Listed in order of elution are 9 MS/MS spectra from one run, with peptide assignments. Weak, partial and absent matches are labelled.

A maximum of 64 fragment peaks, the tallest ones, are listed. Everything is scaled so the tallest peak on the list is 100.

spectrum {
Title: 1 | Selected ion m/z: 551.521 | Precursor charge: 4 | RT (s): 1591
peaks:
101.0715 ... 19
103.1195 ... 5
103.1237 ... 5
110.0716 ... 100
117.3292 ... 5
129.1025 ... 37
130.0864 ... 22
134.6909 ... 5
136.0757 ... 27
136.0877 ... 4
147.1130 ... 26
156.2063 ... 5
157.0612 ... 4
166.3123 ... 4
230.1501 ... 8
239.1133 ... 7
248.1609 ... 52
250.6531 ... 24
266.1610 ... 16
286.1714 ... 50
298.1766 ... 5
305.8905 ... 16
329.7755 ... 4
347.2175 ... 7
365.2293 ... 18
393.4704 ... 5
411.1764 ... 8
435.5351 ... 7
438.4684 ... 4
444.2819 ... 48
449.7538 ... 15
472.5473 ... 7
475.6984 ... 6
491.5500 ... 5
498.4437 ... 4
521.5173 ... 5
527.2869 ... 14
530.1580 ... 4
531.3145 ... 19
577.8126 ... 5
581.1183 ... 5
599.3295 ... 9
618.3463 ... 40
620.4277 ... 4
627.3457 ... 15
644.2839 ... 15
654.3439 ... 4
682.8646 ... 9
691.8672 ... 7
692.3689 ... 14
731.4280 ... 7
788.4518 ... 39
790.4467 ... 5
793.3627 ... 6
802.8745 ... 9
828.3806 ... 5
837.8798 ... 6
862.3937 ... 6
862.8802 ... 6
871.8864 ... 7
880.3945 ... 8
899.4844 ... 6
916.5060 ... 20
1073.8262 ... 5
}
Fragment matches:
* 147.1130 = y1
* 248.1609 = y2
* 444.2819 = y4
* 531.3145 = y5
* 618.3463 = y6
* 731.4280 = y7
* 788.4518 = y8
* 916.5060 = y9
* 527.2869 = y10^2+
* 577.8126 = y11^2+
* 627.3457 = y12^2+
* 691.8672 = y13^2+
* 802.8745 = y14^2+
* 266.1610 = b2
* 365.2293 = b3
* 599.3295 = b5
* 411.1764 = b6^2+
* 475.6984 = b7^2+
* 644.2839 = b10^2+
* 472.5473 = b11^3+
* 491.5500 = b12^3+
* 793.3627 = b13^2+
* 880.3945 = b15^2+
* 129.1025 = y1-H2O
* 130.0864 = y1-NH3
* 230.1501 = y2-H2O
* 899.4844 = y9-NH3
* 449.7538 = y9-H2O^2+
* 682.8646 = y13-H2O^2+
* 347.2175 = b3-H2O
* 871.8864 = b15-NH3^2+
* 239.1133 = int TH
* 298.1766 = int PVT
* 101.0715 = Q immonium
* 110.0716 = H immonium
* 136.0757 = Y immonium
Best hit: HKVYAC[+119.0041]EVTHQGLSSPVTK
Chance of being right: 40%
Lower-ranked matches: something else - 60%

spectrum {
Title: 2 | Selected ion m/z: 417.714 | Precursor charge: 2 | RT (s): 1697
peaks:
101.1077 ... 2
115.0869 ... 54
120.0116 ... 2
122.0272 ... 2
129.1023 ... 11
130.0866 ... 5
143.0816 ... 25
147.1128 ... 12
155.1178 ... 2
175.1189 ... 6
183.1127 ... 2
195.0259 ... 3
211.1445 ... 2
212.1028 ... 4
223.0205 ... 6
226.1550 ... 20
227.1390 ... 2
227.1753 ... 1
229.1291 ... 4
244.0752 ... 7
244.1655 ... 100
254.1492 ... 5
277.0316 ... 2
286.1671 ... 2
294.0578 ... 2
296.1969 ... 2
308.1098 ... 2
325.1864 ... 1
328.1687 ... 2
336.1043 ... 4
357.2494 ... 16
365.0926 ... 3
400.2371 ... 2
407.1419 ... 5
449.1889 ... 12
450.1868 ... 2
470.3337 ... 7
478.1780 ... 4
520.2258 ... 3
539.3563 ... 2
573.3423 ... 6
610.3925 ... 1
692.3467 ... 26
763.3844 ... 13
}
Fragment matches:
* 147.1128 = y1
* 244.1655 = y2
* 357.2494 = y3
* 470.3337 = y4
* 692.3467 = y5
* 763.3844 = y6
* 143.0816 = b2
* 365.0926 = b3
* 478.1780 = b4
* 129.1023 = y1-H2O
* 130.0866 = y1-NH3
* 226.1550 = y2-H2O
* 227.1390 = y2-NH3
* 115.0869 = a2
* 450.1868 = a4
* 211.1445 = int LP
* 227.1753 = int LL
* 294.0578 = int AC[+119.0041]
* 308.1098 = int C[+119.0041]L-CO
* 336.1043 = int C[+119.0041]L
* 407.1419 = int AC[+119.0041]L
* 449.1889 = int C[+119.0041]LL
* 520.2258 = int AC[+119.0041]LL
* 101.1077 = K immonium
Best hit: AAC[+119.0041]LLPK
Chance of being right: 40%
Lower-ranked matches: something else - 60%

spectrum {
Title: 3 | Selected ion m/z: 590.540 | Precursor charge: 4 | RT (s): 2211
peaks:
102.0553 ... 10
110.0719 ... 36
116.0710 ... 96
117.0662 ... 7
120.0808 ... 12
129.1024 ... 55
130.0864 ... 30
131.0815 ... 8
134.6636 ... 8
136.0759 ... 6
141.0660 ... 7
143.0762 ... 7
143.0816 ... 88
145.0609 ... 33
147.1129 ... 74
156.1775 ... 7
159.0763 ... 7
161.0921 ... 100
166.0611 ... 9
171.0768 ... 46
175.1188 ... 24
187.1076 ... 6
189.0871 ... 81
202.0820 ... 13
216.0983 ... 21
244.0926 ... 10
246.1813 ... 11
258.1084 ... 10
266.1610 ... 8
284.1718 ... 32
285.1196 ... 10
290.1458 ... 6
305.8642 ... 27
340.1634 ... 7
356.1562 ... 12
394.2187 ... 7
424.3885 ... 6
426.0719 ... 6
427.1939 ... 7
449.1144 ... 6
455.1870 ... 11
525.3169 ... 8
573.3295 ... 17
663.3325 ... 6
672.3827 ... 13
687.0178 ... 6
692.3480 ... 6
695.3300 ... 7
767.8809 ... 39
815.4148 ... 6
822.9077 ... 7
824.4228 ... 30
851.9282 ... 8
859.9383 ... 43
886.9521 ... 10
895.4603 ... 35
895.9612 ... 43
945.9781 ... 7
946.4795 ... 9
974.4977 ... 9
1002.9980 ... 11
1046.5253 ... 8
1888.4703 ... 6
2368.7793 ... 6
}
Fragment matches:
* 147.1129 = y1
* 692.3480 = y6
* 189.0871 = b2
* 129.1024 = y1-H2O
* 130.0864 = y1-NH3
* 171.0768 = b2-H2O
* 161.0921 = a2
* 102.0553 = E immonium
* 120.0808 = F immonium
* 136.0759 = Y immonium
Best hit: TSVLLSWEFPDNYNSPTPYK isolated at M+1
Chance of being right: 50%
Lower-ranked matches: something else - 50%

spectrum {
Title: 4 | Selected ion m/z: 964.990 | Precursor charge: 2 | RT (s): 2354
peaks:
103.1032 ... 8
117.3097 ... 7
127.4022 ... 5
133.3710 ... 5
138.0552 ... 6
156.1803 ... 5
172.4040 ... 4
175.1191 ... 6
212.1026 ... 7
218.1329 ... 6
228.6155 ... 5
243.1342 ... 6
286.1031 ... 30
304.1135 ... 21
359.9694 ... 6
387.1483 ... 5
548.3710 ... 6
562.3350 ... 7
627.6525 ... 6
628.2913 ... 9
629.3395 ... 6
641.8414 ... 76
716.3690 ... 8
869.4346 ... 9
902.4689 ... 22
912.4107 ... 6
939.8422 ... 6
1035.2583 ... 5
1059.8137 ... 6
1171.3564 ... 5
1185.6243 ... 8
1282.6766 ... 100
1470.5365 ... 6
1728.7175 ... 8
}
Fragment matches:
* 175.1191 = y1
* 1185.6243 = y9
* 1282.6766 = y10
* 641.8414 = y10^2+
* 628.2913 = b6-H2O
* 912.4107 = b8-NH3
Best hit: CSREGIPWPEQQRVSR isolated at M+1
Chance of being right: 75%
Lower-ranked matches: something else - 25%

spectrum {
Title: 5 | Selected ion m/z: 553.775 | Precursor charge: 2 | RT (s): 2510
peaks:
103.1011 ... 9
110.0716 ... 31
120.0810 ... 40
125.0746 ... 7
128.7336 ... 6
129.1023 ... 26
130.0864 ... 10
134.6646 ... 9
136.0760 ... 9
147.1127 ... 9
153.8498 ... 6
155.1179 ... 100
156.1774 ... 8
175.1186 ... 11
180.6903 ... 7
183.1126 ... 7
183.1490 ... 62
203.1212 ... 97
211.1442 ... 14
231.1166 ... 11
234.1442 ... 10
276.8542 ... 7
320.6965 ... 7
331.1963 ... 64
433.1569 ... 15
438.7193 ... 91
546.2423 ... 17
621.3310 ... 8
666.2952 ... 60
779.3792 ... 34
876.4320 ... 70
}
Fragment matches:
* 147.1127 = y1
* 234.1442 = y2
* 331.1963 = y3
* 666.2952 = y5
* 779.3792 = y6
* 876.4320 = y7
* 438.7193 = y7^2+
* 231.1166 = b2
* 129.1023 = y1-H2O
* 130.0864 = y1-NH3
* 203.1212 = a2
* 183.1490 = int PI-CO
* 211.1442 = int PI
* 433.1569 = int PIC[+119.0041]
* 546.2423 = int PIC[+119.0041]L
Best hit: VMPIC[+119.0041]LPSK
Chance of being right: 40%
Lower-ranked matches: something else - 60%

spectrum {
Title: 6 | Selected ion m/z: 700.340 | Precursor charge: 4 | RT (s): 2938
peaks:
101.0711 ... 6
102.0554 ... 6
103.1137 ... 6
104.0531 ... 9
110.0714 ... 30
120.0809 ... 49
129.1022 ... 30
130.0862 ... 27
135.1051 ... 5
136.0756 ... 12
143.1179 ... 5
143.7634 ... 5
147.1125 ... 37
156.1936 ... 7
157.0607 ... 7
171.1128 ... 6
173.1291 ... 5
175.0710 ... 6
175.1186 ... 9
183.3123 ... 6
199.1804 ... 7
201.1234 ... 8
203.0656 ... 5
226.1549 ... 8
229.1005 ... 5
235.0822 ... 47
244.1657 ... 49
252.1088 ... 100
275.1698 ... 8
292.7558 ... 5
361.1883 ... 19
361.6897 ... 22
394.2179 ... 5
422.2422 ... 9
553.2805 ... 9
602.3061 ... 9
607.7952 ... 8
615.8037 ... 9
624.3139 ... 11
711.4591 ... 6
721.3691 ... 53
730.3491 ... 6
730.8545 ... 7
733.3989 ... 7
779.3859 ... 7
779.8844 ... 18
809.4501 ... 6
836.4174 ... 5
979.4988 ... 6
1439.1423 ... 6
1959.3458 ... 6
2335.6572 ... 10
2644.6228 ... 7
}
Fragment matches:
* 147.1125 = y1
* 275.1698 = y3
* 422.2422 = y4
* 553.2805 = y5
* 624.3139 = y6
* 721.3691 = y7
* 361.1883 = y7^2+
* 252.1088 = b2
* 733.3989 = b7
* 615.8037 = b12^2+
* 779.3859 = b15^2+
* 129.1022 = y1-H2O
* 130.0862 = y1-NH3
* 201.1234 = y2-NH3
* 235.0822 = b2-NH3
* 602.3061 = b6-H2O
* 143.1179 = int VA-CO
* 157.0607 = int SS-H2O
* 171.1128 = int VA
* 175.0710 = int SS
* 203.0656 = int SD
* 229.1005 = int PM
* 104.0531 = M immonium
* 110.0714 = H immonium
* 120.0809 = F immonium
* 361.6897 = y7^2+ M+1
* 779.8844 = b15^2+ M+1
Best hit: NHPVATLMATGHPMVISSDDPAMFGAK isolated at M+3
Chance of being right: 90%
Lower-ranked matches: -
Protein match: Adenosine deaminase 2 (ADA2, Q9NZK5); Location: 423-449

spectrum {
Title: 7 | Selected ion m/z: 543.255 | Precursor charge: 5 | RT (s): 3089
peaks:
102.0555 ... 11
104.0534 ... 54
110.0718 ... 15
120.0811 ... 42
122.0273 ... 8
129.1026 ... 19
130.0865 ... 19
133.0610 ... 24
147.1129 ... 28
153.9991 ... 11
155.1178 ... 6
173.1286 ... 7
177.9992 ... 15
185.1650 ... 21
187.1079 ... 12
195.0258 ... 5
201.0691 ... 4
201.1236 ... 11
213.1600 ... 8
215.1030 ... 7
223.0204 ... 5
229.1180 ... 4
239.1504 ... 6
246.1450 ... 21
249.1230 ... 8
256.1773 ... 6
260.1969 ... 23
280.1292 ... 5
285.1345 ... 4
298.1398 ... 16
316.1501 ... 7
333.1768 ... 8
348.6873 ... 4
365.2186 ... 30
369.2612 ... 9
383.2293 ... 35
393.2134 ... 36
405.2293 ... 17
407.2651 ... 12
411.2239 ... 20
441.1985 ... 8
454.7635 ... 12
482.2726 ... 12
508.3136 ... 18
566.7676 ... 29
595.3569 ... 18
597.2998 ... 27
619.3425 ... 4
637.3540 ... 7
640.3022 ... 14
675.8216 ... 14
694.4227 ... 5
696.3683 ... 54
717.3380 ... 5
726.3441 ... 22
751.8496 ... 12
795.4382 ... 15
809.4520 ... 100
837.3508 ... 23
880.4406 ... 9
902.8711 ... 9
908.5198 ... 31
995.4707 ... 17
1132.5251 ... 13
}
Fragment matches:
* 147.1129 = y1
* 260.1969 = y2
* 407.2651 = y3
* 508.3136 = y4
* 637.3540 = y5
* 880.4406 = y7
* 995.4707 = y8
* 1132.5251 = y9
* 566.7676 = y9^2+
* 640.3022 = y10^2+
* 675.8216 = y11^2+
* 726.3441 = y12^2+
* 837.3508 = y13^2+
* 902.8711 = y14^2+
* 213.1600 = b2
* 369.2612 = b3
* 595.3569 = b5
* 694.4227 = b6
* 809.4520 = b7
* 405.2293 = b7^2+
* 908.5198 = b8
* 454.7635 = b8^2+
* 717.3380 = b12^2+
* 129.1026 = y1-H2O
* 130.0865 = y1-NH3
* 246.1450 = y4-NH3^2+
* 619.3425 = y5-H2O
* 185.1650 = a2
* 187.1079 = int VD-CO
* 201.1236 = int EV-CO
* 215.1030 = int VD
* 229.1180 = int EV
* 249.1230 = int TF
* 256.1773 = int VR
* 285.1345 = int FH
* 441.1985 = int PEVD
* 482.2726 = int VRPE
* 102.0555 = E immonium
* 104.0534 = M immonium
* 110.0718 = H immonium
* 120.0811 = F immonium
Best hit: LVRPEVDVMC[+119.0041]TAFHDNEETFLK
Chance of being right: 40%
Lower-ranked matches: something else - 60%

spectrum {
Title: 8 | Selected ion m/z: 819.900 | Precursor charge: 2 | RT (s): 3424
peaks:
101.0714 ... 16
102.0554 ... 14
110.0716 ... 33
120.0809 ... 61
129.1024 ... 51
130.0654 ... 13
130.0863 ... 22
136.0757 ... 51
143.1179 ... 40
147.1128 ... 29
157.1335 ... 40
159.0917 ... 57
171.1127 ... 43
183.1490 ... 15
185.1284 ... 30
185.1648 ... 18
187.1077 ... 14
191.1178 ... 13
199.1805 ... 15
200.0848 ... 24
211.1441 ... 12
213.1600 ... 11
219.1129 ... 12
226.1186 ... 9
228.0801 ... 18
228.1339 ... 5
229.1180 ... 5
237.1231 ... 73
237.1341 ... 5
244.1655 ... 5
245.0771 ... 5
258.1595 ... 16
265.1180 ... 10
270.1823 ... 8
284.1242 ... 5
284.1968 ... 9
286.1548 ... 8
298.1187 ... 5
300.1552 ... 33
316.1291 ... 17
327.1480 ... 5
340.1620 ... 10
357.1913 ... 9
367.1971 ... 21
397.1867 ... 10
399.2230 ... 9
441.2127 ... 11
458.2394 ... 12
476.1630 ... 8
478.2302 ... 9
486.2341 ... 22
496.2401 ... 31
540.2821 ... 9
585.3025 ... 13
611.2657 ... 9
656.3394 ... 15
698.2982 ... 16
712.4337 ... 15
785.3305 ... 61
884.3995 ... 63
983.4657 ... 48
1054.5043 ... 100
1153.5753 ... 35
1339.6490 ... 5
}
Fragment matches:
* 147.1128 = y1
* 884.3995 = y8
* 983.4657 = y9
* 1054.5043 = y10
* 1153.5753 = y11
* 1339.6490 = y12
* 171.1127 = b2
* 300.1552 = b3
* 486.2341 = b4
* 585.3025 = b5
* 656.3394 = b6
* 129.1024 = y1-H2O
* 130.0863 = y1-NH3
* 143.1179 = a2
* 458.2394 = a4
* 185.1648 = int VI-CO
* 213.1600 = int VI
* 258.1595 = int WV-CO
* 270.1823 = int VAV
* 284.1968 = int AVI
* 286.1548 = int WV
* 298.1187 = int EW-H2O
* 316.1291 = int EW
* 357.1913 = int WVA
* 102.0554 = E immonium
* 136.0757 = Y immonium
* 159.0917 = W immonium
Best hit: GLEWVAVISYDGSN(deam)K
Chance of being right: 90%
Lower-ranked matches: -

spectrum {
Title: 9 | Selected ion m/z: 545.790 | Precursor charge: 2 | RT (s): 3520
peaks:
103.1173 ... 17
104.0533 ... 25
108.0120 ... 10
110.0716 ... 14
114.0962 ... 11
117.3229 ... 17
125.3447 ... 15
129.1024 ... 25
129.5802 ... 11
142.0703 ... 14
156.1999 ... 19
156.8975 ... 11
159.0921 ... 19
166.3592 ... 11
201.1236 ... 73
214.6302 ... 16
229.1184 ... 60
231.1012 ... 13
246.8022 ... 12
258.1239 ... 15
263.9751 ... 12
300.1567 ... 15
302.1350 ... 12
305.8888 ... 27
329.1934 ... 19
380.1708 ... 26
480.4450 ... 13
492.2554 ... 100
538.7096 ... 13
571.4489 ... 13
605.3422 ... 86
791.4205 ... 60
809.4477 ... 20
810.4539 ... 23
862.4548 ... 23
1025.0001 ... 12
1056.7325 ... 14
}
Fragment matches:
* 329.1934 = y3
* 492.2554 = y4
* 605.3422 = y5
* 791.4205 = y6
* 862.4548 = y7
* 229.1184 = b2
* 300.1567 = b3
* 201.1236 = a2
* 258.1239 = int AW
* 159.0921 = W immonium
Best hit: DLAWLYPGR
Chance of being right: 99%
Lower-ranked matches: -
Protein match: Chitinase-3-like protein 1 (CHI3L1, P36222); Location: 136-144; Cleavage: one end was not made by the enzyme

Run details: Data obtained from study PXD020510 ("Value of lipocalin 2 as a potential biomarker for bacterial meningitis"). Organism: Homo sapiens. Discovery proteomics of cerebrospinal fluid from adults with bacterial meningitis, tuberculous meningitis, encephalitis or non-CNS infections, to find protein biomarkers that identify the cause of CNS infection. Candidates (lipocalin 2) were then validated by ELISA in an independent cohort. Conditions of this sample: material: cerebrospinal fluid. Proteins were digested with trypsin. The instrument was Q Exactive HF.